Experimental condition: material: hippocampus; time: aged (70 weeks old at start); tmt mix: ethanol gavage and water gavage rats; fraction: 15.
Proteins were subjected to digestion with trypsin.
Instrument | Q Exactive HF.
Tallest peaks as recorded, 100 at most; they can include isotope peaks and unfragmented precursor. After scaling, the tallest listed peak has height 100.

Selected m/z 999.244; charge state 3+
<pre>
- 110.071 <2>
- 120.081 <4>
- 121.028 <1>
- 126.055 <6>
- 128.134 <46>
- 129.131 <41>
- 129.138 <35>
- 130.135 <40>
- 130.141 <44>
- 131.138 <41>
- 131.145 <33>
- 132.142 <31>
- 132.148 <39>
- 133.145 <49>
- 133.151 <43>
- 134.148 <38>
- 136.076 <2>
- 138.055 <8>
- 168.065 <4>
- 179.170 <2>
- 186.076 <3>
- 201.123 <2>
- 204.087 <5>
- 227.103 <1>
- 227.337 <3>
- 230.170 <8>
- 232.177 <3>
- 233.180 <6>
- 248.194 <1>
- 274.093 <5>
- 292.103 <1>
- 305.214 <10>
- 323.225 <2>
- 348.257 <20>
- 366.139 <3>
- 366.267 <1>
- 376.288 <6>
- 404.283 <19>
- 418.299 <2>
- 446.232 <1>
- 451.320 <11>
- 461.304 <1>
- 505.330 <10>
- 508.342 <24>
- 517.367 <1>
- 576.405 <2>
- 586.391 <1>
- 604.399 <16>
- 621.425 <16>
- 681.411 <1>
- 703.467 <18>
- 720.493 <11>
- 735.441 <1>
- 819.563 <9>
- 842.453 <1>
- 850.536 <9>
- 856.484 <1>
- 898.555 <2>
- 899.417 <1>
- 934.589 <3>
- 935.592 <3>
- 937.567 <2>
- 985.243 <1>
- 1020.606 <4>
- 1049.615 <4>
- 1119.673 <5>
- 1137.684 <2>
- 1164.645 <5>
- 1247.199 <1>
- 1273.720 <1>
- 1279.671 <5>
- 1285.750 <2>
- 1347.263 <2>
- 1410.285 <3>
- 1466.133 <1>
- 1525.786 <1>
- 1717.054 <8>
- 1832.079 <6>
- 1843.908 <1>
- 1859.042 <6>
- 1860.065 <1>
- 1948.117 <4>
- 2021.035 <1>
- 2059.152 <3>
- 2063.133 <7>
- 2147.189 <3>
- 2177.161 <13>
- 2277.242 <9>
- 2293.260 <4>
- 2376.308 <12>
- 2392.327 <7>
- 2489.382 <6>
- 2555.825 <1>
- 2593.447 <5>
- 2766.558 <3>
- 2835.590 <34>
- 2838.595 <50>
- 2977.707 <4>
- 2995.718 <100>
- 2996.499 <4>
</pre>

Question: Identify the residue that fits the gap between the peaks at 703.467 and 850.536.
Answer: The two peaks differ by 147.069; this matches phenylalanine (F), residue mass 147.068.

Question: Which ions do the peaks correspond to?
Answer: 120.081 is imm F, 128.134 is reporter, 129.131 is reporter, 129.138 is reporter, 130.135 is reporter, 130.141 is reporter, 131.138 is reporter, 131.145 is reporter, 132.142 is reporter, 132.148 is reporter, 133.145 is reporter, 133.151 is reporter, 134.148 is reporter, 305.214 is intact tag, 376.288 is a1, 404.283 is b1, 451.320 is y1, 505.330 is b2, 508.342 is y2, 576.405 is a3, 586.391 is b3-H2O, 604.399 is b3, 621.425 is y3, 703.467 is b4, 720.493 is y4, 819.563 is y5, 850.536 is b5, 856.484 is y10++, 934.589 is y6, 935.592 is y6 iso1, 937.567 is b6, 1020.606 is b7-H2O, 1049.615 is y7, 1119.673 is b8-H2O, 1137.684 is b8, 1164.645 is y8, 1279.671 is y9, 1717.054 is b10, 1832.079 is b11, 1859.042 is y11, 2059.152 is y13, 2177.161 is b14, 2293.260 is y15, 2392.327 is y16, 2995.718 is precursor

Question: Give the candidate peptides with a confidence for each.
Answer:
- [TMTpro]-VTVVFSTVFK[TMTpro]DDDDVVIGK[TMTpro]	99%

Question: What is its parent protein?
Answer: Actin-related protein 2/3 complex subunit 2 (Arpc2, P85970), residues 161 to 179 (other genes whose proteins hold it: 1).

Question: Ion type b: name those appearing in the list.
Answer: b1, b2, b3, b4, b5, b6, b8, b10, b11 and b14.

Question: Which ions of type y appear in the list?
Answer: y1, y2, y3, y4, y5, y6, y7, y8, y9, y10, y11, y13, y15 and y16.

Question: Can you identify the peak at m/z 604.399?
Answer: The ion b3 gives the peak at m/z 604.399; it corresponds to the first 3 residues (VTV), charge 1+.